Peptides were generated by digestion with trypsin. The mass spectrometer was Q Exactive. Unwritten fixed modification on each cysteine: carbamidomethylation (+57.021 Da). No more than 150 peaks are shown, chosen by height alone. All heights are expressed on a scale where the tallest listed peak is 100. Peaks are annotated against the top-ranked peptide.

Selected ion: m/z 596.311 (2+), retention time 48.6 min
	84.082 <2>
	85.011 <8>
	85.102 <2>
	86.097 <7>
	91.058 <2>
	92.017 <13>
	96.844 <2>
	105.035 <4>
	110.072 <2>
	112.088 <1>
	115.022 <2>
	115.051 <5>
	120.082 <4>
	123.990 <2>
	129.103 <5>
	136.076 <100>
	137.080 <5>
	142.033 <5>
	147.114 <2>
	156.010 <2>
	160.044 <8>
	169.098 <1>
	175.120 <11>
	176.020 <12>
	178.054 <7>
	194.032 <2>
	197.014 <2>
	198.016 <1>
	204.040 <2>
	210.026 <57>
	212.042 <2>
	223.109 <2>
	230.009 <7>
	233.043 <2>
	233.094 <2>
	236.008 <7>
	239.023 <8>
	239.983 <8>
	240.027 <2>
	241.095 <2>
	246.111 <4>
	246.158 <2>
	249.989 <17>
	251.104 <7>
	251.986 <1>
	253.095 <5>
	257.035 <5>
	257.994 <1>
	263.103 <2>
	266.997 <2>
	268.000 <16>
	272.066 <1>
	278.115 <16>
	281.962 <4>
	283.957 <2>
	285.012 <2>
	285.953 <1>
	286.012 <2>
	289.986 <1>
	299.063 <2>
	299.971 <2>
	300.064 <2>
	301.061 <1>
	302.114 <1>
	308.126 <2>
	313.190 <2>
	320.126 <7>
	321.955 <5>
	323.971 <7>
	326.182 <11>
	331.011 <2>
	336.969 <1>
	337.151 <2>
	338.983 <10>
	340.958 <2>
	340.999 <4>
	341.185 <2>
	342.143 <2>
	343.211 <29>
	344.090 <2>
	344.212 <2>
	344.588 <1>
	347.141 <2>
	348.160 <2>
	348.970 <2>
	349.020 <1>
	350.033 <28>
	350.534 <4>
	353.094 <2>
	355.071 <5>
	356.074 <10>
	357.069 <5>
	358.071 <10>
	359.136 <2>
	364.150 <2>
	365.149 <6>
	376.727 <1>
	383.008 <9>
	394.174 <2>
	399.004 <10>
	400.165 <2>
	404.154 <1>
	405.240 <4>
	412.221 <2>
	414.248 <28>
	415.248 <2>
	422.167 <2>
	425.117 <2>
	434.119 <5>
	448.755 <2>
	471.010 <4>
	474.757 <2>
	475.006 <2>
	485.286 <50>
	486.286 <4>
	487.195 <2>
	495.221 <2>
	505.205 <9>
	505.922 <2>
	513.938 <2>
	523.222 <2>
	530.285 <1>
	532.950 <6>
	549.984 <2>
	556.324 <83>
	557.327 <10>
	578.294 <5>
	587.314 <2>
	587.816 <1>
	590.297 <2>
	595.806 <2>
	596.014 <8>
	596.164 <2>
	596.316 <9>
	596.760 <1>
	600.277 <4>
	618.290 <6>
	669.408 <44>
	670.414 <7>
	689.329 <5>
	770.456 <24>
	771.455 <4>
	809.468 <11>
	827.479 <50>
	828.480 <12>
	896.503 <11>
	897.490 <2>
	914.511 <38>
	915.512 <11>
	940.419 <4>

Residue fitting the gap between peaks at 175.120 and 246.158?
Peak-to-peak difference 71.038; matches alanine (A), residue mass 71.037.

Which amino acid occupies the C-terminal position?
It is arginine (R).

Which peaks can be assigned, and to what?
imm(L/I) at 86.097; imm(R-NH3) at 112.088; b(2) at 115.051; imm(Y) at 136.076; imm(Y) M+1 at 137.080; internal AP at 169.098; y(1) at 175.120; internal YS-CO at 223.109; internal YS-H2O at 233.094; internal SGT at 246.111; y(2) at 246.158; internal YS at 251.104; b(3) at 278.115; internal GYS at 308.126; y(3)-NH3 at 326.182; a(4) at 337.151; y(3) at 343.211; y(3) M+1 at 344.212; b(4)-H2O at 347.141; b(4) at 365.149; y(8)-H2O^2 at 376.727; a(5) at 394.174; y(9)-H2O^2 at 405.240; y(4) at 414.248; y(4) M+1 at 415.248; b(5) at 422.167; y(10)-H2O^2 at 448.755; y(5) at 485.286; y(5) M+1 at 486.286; a(6) at 495.221; b(6)-H2O at 505.205; b(6) at 523.222; y(11)-H2O^2 at 530.285; y(6) at 556.324; y(6) M+1 at 557.327; p^2 at 596.316; b(7)-H2O at 618.290; y(7) at 669.408; y(7) M+1 at 670.414; b(8)-H2O at 689.329; y(8) at 770.456; y(8) M+1 at 771.455; y(9)-H2O at 809.468; y(9) at 827.479; y(9) M+1 at 828.480; y(10)-H2O at 896.503; y(10)-NH3 at 897.490; y(10) at 914.511; y(10) M+1 at 915.512

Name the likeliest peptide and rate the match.
GGYSGTLAAAPAR (almost certain, 99%)

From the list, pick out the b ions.
b2, b3, b4, b5 and b6.